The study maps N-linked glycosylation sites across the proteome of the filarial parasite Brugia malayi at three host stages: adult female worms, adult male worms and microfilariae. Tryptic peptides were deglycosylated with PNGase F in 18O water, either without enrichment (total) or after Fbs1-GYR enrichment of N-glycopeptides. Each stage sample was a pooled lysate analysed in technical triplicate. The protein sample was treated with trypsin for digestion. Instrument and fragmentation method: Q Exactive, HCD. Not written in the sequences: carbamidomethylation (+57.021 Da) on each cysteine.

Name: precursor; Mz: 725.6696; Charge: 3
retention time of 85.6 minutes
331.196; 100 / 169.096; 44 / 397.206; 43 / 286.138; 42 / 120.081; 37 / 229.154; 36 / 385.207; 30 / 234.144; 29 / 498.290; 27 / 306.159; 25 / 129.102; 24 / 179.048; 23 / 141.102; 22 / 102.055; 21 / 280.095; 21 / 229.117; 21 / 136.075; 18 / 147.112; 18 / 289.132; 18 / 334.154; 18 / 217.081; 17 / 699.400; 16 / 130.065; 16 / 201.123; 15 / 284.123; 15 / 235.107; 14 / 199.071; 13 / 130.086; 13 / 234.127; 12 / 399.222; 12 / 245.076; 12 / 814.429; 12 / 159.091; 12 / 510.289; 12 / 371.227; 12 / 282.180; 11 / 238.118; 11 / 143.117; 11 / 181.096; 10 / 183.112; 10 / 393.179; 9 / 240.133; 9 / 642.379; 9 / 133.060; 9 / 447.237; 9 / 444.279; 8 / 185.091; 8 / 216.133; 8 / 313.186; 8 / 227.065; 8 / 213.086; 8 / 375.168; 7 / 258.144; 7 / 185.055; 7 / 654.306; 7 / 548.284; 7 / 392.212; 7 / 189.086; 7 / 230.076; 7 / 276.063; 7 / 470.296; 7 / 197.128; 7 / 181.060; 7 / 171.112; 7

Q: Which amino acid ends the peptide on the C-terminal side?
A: Lysine, written K.

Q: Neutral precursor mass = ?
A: Mass (neutral) 2173.987 Da, computed as (m/z − 1.00728) × 3.

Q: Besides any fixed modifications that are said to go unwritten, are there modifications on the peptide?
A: The answer is no.

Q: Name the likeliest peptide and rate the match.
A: IDPALDFESEDEDGPTLPSK
Reliability: firm, 99%
Other contenders: none close

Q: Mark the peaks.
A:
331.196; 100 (y(3)) / 169.096; 44 (unassigned) / 397.206; 43 (b(4)) / 286.138; 42 (unassigned) / 120.081; 37 (imm(F)) / 229.154; 36 (unassigned) / 385.207; 30 (unassigned) / 234.144; 29 (y(2)) / 498.290; 27 (unassigned) / 306.159; 25 (unassigned) / 129.102; 24 (y(1)-H2O) / 179.048; 23 (unassigned) / 141.102; 22 (unassigned) / 102.055; 21 (imm(E)) / 280.095; 21 (unassigned) / 229.117; 21 (b(2)) / 136.075; 18 (unassigned) / 147.112; 18 (y(1)) / 289.132; 18 (unassigned) / 334.154; 18 (unassigned) / 217.081; 17 (unassigned) / 699.400; 16 (y(7)) / 130.065; 16 (unassigned) / 201.123; 15 (a(2)) / 284.123; 15 (internal DPA) / 235.107; 14 (unassigned) / 199.071; 13 (unassigned) / 130.086; 13 (y(1)-NH3) / 234.127; 12 (unassigned) / 399.222; 12 (internal TLPS) / 245.076; 12 (unassigned) / 814.429; 12 (y(8)) / 159.091; 12 (unassigned) / 510.289; 12 (b(5)) / 371.227; 12 (unassigned) / 282.180; 11 (internal PAL) / 238.118; 11 (unassigned) / 143.117; 11 (unassigned) / 181.096; 10 (unassigned) / 183.112; 10 (unassigned) / 393.179; 9 (unassigned) / 240.133; 9 (unassigned) / 642.379; 9 (y(6)) / 133.060; 9 (unassigned) / 447.237; 9 (unassigned) / 444.279; 8 (y(4)) / 185.091; 8 (unassigned) / 216.133; 8 (y(2)-H2O) / 313.186; 8 (y(3)-H2O) / 227.065; 8 (unassigned) / 213.086; 8 (unassigned) / 375.168; 7 (unassigned) / 258.144; 7 (unassigned) / 185.055; 7 (unassigned) / 654.306; 7 (unassigned) / 548.284; 7 (unassigned) / 392.212; 7 (unassigned) / 189.086; 7 (unassigned) / 230.076; 7 (unassigned) / 276.063; 7 (unassigned) / 470.296; 7 (unassigned) / 197.128; 7 (unassigned) / 181.060; 7 (unassigned) / 171.112; 7 (unassigned)

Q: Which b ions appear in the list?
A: b2, b4 and b5.

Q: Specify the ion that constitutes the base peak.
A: That's y(3) at m/z 331.196, in other words the last 3 residues (PSK), charge 1+.

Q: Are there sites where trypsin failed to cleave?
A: None.

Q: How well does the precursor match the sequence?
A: The computed m/z is 725.6707; the error is therefore -1.5 ppm.